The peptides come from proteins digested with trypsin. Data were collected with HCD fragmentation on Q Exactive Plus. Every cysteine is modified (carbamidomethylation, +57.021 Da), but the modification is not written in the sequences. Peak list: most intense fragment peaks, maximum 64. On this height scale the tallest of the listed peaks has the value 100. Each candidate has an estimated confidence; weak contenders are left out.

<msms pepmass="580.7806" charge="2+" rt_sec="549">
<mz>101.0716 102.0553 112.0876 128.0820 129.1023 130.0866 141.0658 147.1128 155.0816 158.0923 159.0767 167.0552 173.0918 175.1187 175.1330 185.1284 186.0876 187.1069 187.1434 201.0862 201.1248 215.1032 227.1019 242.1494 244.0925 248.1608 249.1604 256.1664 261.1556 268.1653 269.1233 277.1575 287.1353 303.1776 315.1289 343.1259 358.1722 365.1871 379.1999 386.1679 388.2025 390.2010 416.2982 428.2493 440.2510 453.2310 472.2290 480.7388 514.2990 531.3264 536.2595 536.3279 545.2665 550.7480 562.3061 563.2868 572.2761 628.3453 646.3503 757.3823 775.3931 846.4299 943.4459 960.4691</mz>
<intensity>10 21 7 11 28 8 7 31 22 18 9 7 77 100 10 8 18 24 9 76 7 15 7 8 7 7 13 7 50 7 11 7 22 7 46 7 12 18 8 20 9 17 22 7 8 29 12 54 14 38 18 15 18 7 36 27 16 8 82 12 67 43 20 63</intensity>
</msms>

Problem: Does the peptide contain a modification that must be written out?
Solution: Yes, modified as follows: deamidation on N6.

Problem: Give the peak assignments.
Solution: 102.0553 imm(E), 112.0876 imm(R-NH3), 158.0923 y1-NH3, 173.0918 a2, 175.1187 y1, 186.0876 NA internal, 201.0862 b2, 244.0925 EN internal, 287.1353 a3, 315.1289 b3, 358.1722 a4, 379.1999 y6-H2O^2, 386.1679 b4, 388.2025 y6^2, 416.2982 y3, 472.2290 y8-NH3^2, 480.7388 y8^2, 514.2990 y4-NH3, 531.3264 y4, 536.2595 y9-H2O^2, 545.2665 y9^2, 572.2761 prec-NH3^2, 628.3453 y5-H2O, 646.3503 y5, 757.3823 y6-H2O, 775.3931 y6, 846.4299 y7, 943.4459 y8-NH3, 960.4691 y8

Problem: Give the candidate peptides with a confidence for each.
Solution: AENAEN[Deamidated]DLKR (prob. 0.99)

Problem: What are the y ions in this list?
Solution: y1, y3, y4, y5, y6, y7, y8 and y9.

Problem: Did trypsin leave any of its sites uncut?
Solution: After K9; 1 in total.

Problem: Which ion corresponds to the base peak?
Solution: m/z: 175.1187 | Ion: y1 | Description: the last residue (R), charge 1+